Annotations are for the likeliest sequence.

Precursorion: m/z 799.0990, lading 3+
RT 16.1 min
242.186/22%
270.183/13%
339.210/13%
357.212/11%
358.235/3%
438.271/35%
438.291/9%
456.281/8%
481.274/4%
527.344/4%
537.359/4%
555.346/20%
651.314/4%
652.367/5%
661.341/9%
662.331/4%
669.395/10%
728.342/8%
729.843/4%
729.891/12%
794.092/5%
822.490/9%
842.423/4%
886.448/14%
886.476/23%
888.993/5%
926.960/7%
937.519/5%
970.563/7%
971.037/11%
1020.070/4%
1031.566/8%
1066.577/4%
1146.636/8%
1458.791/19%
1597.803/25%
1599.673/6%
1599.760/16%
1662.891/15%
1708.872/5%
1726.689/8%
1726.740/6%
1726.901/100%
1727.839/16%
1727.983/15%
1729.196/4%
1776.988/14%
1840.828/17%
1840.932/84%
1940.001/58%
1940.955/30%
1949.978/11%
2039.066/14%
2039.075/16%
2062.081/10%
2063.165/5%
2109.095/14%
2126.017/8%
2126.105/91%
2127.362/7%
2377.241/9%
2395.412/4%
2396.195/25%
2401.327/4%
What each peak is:
661.341  y5
886.476  y7 +PK
1146.636  y9 +FI
1458.791  y13
729.891  y13^2+
1726.901  y16 +PGN
1840.932  y17 +N
1940.001  y18 +V
2039.075  y19 +V
2126.105  y20 +S
270.183  b2 +(cam)-LV
357.212  b3 +S
456.281  b4 +V
555.346  b5 +V
669.395  b6 +N
937.519  b9 +PGN
1662.891  y16-64
1708.872  y16-18
2109.095  y20-17
438.271  b4-18
652.367  b6-17
242.186  a2
Peptide: (cam)-LVSVVNPGNPSGAFIPKPM(ox)LER 0.35

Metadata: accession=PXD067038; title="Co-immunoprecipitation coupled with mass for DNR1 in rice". The specimen is from Oryza sativa. Sample conditions: strain: Zhonghua 11; genotype: pAct::DNR1-Flag transgenic; treatment: anti-Flag co-immunoprecipitation of DNR1-Flag; extract: anti-Flag immunoprecipitate, gel band. The peptides result from digestion with trypsin. Spectra were acquired by CID fragmentation; the instrument was autoflex.